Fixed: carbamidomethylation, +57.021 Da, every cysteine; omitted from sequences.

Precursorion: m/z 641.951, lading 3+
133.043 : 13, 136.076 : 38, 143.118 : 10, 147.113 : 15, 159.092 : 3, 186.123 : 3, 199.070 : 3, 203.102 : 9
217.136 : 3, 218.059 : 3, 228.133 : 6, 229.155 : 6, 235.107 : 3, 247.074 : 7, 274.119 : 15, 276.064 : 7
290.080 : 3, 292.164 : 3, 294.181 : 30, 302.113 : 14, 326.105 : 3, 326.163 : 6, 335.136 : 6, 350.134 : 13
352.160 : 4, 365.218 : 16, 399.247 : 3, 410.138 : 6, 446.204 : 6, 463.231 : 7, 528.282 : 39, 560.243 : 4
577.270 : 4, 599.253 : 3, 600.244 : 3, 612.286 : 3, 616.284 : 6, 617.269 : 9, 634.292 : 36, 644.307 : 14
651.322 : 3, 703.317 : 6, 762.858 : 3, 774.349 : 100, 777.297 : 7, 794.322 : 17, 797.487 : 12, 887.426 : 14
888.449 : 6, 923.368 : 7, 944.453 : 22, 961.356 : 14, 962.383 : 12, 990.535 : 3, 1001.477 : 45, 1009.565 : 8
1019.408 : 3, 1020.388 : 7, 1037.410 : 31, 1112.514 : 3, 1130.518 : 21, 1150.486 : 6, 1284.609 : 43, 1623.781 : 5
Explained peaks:
147.113: y1
294.181: y2
365.218: y3
528.282: y4
774.349: y6
887.426: y7
944.453: y8
1001.477: y9
1130.518: y10
599.253: y16+++
292.164: b2
463.231: b4
577.270: b5
634.292: b6
794.322: b7
923.368: b8
1037.410: b10
1150.486: b11
1112.514: y10-H2O
446.204: b4-NH3
560.243: b5-NH3
616.284: b6-H2O
617.269: b6-NH3
777.297: b7-NH3
962.383: b9-H2O
1019.408: b10-H2O
1020.388: b10-NH3
218.059: int GC
228.133: int GGL
235.107: int YA
247.074: int MD
290.080: int CE
335.136: int YGN
350.134: int DYA
410.138: int MDY
133.043: immonium C(cam)
136.076: immonium Y
Assignment: KYGNNGCEGGLMDYAFK
Match probability: 0.99
Modified residues: only the fixed ones | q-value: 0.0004 | Organism: Nematostella vectensis | Observed mass: 1922.831 Da

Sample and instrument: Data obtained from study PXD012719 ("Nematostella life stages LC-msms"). The sample analysed here came from Nematostella vectensis. Eggs dejellied with cysteine; lysis in 8 M urea/ammonium bicarbonate, DTT/iodoacetamide, trypsin digestion, C18 StageTip desalting; nanoUHPLC 180-min gradient on 50 cm PepMap C18, Q Exactive Plus, data-dependent top-15 HCD. The digest was prepared with trypsin. Fragment peaks have been charge-reduced to 1+ wherever their charge could be determined.